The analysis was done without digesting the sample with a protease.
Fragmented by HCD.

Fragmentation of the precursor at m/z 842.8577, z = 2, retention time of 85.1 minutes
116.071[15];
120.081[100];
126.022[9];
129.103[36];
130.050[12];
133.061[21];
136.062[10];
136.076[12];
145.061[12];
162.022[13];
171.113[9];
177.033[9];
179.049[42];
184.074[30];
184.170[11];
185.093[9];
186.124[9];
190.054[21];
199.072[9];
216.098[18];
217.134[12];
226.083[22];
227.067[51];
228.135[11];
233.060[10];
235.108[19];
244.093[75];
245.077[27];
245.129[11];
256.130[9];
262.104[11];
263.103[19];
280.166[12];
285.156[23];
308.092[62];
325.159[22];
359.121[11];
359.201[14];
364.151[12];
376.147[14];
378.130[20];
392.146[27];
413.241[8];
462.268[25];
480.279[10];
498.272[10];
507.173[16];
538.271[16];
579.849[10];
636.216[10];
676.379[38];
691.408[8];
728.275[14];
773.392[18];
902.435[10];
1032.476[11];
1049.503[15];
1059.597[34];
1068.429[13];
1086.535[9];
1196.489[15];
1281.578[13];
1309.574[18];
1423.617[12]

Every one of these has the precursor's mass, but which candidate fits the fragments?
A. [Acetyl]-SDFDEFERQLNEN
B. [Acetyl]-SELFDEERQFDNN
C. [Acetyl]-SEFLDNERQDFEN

Candidate A. b and y ion matches: 15 for A, 2 for B and 4 for C.

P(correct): 99%
Explained peaks: [(120.08, "immonium F"), (130.05, "b1"), (133.06, "y1"), (227.07, "b2-H2O"), (228.14, "int LN"), (235.11, "int DF-CO"), (244.09, "y2-H2O"), (245.08, "b2"), (262.10, "y2"), (263.10, "int DF"), (359.12, "y3-NH3"), (364.15, "a3"), (376.15, "y3"), (378.13, "int DFD"), (392.15, "b3"), (507.17, "b4"), (636.22, "b5"), (773.39, "y6"), (902.44, "y7"), (1032.48, "y8-NH3"), (1049.50, "y8"), (1068.43, "b8"), (1196.49, "b9"), (1281.58, "a10"), (1309.57, "b10"), (1423.62, "b11")]